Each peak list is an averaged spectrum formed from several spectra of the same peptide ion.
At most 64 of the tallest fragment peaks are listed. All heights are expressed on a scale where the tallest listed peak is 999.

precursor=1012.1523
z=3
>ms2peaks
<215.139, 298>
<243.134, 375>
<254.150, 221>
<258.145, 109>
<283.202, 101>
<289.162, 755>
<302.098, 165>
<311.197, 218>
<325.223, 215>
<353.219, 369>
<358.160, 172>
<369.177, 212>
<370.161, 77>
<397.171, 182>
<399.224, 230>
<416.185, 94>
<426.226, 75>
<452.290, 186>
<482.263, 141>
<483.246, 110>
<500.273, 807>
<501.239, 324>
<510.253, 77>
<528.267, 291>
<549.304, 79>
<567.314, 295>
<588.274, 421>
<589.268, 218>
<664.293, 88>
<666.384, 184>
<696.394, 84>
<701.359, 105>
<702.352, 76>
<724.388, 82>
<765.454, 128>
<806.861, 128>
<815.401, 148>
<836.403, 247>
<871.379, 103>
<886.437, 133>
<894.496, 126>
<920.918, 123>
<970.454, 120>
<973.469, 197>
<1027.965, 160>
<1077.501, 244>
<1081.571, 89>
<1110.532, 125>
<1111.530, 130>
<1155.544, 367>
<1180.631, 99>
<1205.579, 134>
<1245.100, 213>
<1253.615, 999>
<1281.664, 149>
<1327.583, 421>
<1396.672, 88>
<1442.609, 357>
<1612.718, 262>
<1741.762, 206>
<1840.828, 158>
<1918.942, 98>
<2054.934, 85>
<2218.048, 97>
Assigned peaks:
| m/z | ion |
|---|---|
| 289.16 | y_2 +NR |
| 501.24 | y_4 +PD |
| 588.27 | y_5 +S |
| 701.36 | y_6 +I |
| 1205.58 | y_23++ |
| 1396.67 | y_27++ |
| 243.13 | b_2 +LE |
| 358.16 | b_3 +D |
| 528.27 | b_5 +GL |
| 724.39 | b_7 +PV |
| 1245.10 | y_24-H2O++ |
| 397.17 | b_4-H2O |
| 510.25 | b_5-H2O |
| 215.14 | a_2 |
| 500.27 | a_5 |
| 696.39 | a_7 |
| 254.15 | int(PVG) |
| 302.10 | int(EDG) |
| 353.22 | int(PVGV) |
| 399.22 | int(VEGL) |
| 452.29 | int(PVGVV) |
| 567.31 | int(PVGVVD) |
| 589.27 | y_5 iso1 |
| 702.35 | y_6 iso1 |
Candidates, best first: {"LEDGLPVGVVDVVEGLDGC[Carbamidomethyl]HSAN[Deamidated]ISPDNR": "90%"}
Modified residues: carbamidomethylation on C19 and deamidation on N23
Explained intensity: 46%
Bond coverage: 9 of 28
Taxon: Escherichia coli

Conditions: Sample source (organism): Escherichia coli. Fragmentation by HCD.